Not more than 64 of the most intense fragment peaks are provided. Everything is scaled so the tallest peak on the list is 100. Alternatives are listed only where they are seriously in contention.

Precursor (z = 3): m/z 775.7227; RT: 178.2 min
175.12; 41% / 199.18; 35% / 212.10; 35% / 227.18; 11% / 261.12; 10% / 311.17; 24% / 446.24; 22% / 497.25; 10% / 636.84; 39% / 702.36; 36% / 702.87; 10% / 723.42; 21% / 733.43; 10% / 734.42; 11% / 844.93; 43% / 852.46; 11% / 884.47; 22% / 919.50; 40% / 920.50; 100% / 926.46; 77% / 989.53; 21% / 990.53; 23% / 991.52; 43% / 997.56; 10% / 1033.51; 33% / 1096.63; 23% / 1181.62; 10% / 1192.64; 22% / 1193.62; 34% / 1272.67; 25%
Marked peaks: 175.12 y(1)+ +R | 497.25 y(4)+ +AHN | 723.42 y(6)+ +LI | 852.46 y(7)+ +E | 989.53 y(8)+ +H | 1272.67 y(11)+ +PSV | 636.84 y(11)++ | 702.36 y(12)++ +M | 844.93 y(15)++ +GID | 926.46 y(16)++ +Y | 261.12 b(2)+ +YP | 311.17 internal PNV | 990.53 y(8)+ isotope
Matches: {"YPNVYGIDMPSVHELIAHNR": 0.99}
PTMs: none | Formula: C104H157N29O30S | Monoisotopic mass: 2324.1372 Da | Intensity explained: 45% | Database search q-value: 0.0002 | Species: Pseudomonas putida | Neutral mass: 2324.146 Da | Residues whose order the peaks leave open: Y1-P2, N3-V4, G6-D8, P10-V12, A17-N19

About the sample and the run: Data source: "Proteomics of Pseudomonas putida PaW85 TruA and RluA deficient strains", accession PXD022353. The sample originates from Pseudomonas putida KT2440. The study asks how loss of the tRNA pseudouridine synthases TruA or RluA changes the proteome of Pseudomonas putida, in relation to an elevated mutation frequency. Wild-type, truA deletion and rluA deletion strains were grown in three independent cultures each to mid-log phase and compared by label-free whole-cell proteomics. Conditions of this sample: strain: PaW85 (KT2440 isogenic); material: whole cells; genotype: truA deletion; medium: M9 glucose + casamino acids; time: mid-log phase. Digestion protease: trypsin. Instrument: LTQ Orbitrap XL.